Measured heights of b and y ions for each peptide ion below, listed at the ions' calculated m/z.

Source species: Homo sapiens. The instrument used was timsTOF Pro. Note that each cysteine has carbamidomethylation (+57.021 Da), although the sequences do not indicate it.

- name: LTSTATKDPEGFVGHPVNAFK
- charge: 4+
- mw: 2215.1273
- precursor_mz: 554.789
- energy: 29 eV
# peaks
294.1812 ... 51 "y2+"
338.1949 ... 48 "y6++"
365.2183 ... 21 "y3+"
406.7243 ... 100 "y7++"
409.7163 ... 39 "b8++"
474.2558 ... 12 "b5+"
479.2613 ... 57 "y4+"
522.7640 ... 71 "b10++"
558.3035 ... 61 "y10++"
578.3297 ... 66 "y5+"
586.8142 ... 67 "y11++"
675.3824 ... 99 "y6+"
699.8619 ... 57 "y13++"
757.3754 ... 24 "y14++"
812.4413 ... 10 "y7+"
819.9097 ... 38 "b16++"
869.4440 ... 55 "b17++"
869.4628 ... 64 "y8+"
907.4652 ... 20 "y17++"
968.5312 ... 52 "y9+"
1172.6211 ... 52 "y11+"
1301.6637 ... 45 "y12+"
//

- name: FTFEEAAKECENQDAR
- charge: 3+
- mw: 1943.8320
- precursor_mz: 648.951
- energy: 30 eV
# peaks
361.1830 ... 62 "y3+"
511.2038 ... 68 "y8++"
525.2344 ... 99 "b4+"
575.2513 ... 78 "y9++"
603.2845 ... 100 "y5+"
654.2770 ... 29 "b5+"
710.8097 ... 65 "y12++"
732.3271 ... 31 "y6+"
775.3310 ... 33 "y13++"
848.8652 ... 62 "y14++"
850.3489 ... 60 "b14++"
899.3890 ... 67 "y15++"
1021.4003 ... 67 "y8+"
//

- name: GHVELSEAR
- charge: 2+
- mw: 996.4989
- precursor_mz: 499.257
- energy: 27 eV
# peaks
294.1561 ... 16 "b3+"
462.2307 ... 79 "y4+"
536.2827 ... 43 "b5+"
575.3148 ... 48 "y5+"
704.3574 ... 93 "y6+"
803.4258 ... 100 "y7+"
//

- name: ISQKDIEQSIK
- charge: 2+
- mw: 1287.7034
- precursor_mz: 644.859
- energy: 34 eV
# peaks
347.2289 ... 18 "y3+"
457.2769 ... 43 "b4+"
475.2875 ... 40 "y4+"
572.3038 ... 85 "b5+"
604.3301 ... 15 "y5+"
685.3879 ... 83 "b6+"
717.4141 ... 43 "y6+"
814.4305 ... 69 "b7+"
832.4411 ... 78 "y7+"
960.5360 ... 100 "y8+"
1029.5211 ... 14 "b9+"
1088.5946 ... 14 "y9+"
1142.6052 ... 14 "b10+"
1175.6266 ... 95 "y10+"
//

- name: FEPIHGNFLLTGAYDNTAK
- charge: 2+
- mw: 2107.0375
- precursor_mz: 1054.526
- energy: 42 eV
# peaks
319.1976 ... 25 "y3+"
433.2405 ... 25 "y4+"
681.3355 ... 12 "b6+"
711.3308 ... 47 "y6+"
942.4468 ... 58 "b8+"
1053.5211 ... 62 "y10+"
1055.5309 ... 100 "b9+"
1168.6150 ... 22 "b10+"
1269.6626 ... 12 "b11+"
1560.7845 ... 35 "b14+"
1675.8115 ... 48 "b15+"
//

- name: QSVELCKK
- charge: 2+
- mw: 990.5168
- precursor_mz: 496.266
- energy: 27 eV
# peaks
435.2384 ... 83 "y3+"
548.3225 ... 49 "y4+"
557.2930 ... 68 "b5+"
677.3651 ... 100 "y5+"
776.4335 ... 40 "y6+"
863.4655 ... 85 "y7+"
//

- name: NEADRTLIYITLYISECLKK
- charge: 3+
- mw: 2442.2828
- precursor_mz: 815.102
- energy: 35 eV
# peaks
315.1299 ... 53 "b3+"
388.2918 ... 85 "y3+"
400.6985 ... 88 "b7++"
457.2405 ... 45 "b8++"
520.7759 ... 71 "y8++"
538.7722 ... 44 "b9++"
548.3225 ... 99 "y4+"
577.3179 ... 34 "y9++"
595.3142 ... 60 "b10++"
627.8417 ... 42 "y10++"
645.8381 ... 72 "b11++"
677.3651 ... 69 "y5+"
684.3838 ... 73 "y11++"
687.3057 ... 50 "b6+"
702.3801 ... 15 "b12++"
764.3971 ... 58 "y6+"
765.9155 ... 56 "y12++"
800.3897 ... 52 "b7+"
840.4538 ... 33 "b14++"
877.4811 ... 99 "y7+"
913.4738 ... 44 "b8+"
1007.5739 ... 100 "y16++"
1040.5444 ... 43 "y8+"
1076.5371 ... 41 "b9+"
1100.6060 ... 33 "y18++"
1149.0959 ... 72 "b19++"
1153.6285 ... 70 "y9+"
1189.6212 ... 28 "b10+"
1254.6763 ... 49 "y10+"
1290.6688 ... 81 "b11+"
1367.7603 ... 41 "y11+"
1403.7529 ... 23 "b12+"
1530.8236 ... 13 "y12+"
1566.8163 ... 41 "b13+"
//